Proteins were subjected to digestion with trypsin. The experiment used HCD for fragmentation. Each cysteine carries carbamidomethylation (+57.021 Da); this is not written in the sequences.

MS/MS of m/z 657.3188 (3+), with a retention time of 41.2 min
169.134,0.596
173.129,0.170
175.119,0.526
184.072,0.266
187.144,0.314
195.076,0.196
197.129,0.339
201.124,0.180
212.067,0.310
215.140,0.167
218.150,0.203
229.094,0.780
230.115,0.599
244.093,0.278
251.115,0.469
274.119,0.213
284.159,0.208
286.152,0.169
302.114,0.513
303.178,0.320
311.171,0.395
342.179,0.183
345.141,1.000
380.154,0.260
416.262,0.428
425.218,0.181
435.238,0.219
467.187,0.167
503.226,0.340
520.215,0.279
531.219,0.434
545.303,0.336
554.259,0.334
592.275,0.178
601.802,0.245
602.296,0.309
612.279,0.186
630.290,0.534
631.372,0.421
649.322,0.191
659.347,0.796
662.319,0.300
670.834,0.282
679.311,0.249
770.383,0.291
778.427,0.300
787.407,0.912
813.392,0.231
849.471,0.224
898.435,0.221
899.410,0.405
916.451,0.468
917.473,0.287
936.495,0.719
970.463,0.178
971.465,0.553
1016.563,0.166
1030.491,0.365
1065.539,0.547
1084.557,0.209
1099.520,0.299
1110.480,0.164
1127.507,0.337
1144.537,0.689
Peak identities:
* 169.134 = internal VP-CO
* 175.119 = y1
* 197.129 = internal VP
* 229.094 = internal NN
* 230.115 = b2
* 244.093 = internal QD
* 274.119 = internal DW-CO
* 286.152 = y2-NH3
* 302.114 = internal DW
* 303.178 = y2
* 311.171 = internal PVN
* 345.141 = b3
* 416.262 = y3
* 425.218 = internal PVNN
* 503.226 = a4
* 531.219 = b4
* 545.303 = y4
* 554.259 = internal PVNNE
* 602.296 = a5
* 612.279 = b5-H2O
* 630.290 = b5
* 659.347 = y5
* 662.319 = y11-NH3^2+
* 670.834 = y11^2+
* 770.383 = y6-NH3
* 787.407 = y6
* 898.435 = y7-H2O
* 916.451 = y7
* 1030.491 = y8
* 1127.507 = y9-NH3
* 1144.537 = y9
ID: TQDWVPVNNEQNELQR (0.99)
Modifications: none; Molecular formula: C83H128N26O30; Monoisotopic mass: 1968.9290 Da; Precursor mass error: +2.8 ppm; Share of listed intensity explained: 60%; Cleavages seen: 13 of 15; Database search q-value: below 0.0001; Precursor neutral mass: 1968.935 Da